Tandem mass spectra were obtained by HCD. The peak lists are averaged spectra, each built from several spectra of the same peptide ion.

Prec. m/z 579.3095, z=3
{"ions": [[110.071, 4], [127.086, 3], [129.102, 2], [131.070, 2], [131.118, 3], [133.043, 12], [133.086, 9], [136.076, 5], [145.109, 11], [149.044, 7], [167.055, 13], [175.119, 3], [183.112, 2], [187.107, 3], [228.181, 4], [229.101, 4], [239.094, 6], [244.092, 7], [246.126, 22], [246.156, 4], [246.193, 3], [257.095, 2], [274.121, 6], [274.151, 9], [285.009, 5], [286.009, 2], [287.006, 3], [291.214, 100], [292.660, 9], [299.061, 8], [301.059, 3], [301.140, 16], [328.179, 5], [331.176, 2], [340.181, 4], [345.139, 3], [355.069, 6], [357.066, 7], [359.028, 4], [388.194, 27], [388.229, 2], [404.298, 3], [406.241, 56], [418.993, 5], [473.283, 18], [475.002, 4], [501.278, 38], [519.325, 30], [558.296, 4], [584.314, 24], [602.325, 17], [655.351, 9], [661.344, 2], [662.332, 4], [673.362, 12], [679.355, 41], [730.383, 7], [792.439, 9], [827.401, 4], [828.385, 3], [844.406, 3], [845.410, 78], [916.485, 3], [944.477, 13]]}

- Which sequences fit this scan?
  - [+144.1021]-ENITAGDVIC[+57.0215]IDK[+144.1021] (secure)

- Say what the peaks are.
  133.043 is immonium C(cam); 145.109 is tag ion; 244.092 is int. AGD; 246.126 is int. IC[+57.0215]-CO; 246.156 is a1; 274.121 is int. IC[+57.0215]; 274.151 is b1; 291.214 is y1; 331.176 is y4-H2O 2+; 340.181 is y4 2+; 345.139 is int. TAGD; 388.194 is b2; 388.229 is y2-H2O; 406.241 is y2; 473.283 is a3; 501.278 is b3; 519.325 is y3; 584.314 is b4-H2O; 602.325 is b4; 655.351 is b5-H2O; 661.344 is y4-H2O; 662.332 is y4-NH3; 673.362 is b5; 679.355 is y4; 730.383 is b6; 792.439 is y5; 827.401 is b7-H2O; 828.385 is b7-NH3; 845.410 is b7; 916.485 is a8; 944.477 is b8

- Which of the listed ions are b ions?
  b1, b2, b3, b4, b5, b6, b7 and b8.

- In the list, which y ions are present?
  y1, y2, y3, y4 and y5.

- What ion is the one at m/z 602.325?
  The peak at m/z 602.325 belongs to b4, i.e. the first 4 residues (ENIT), charge 1+.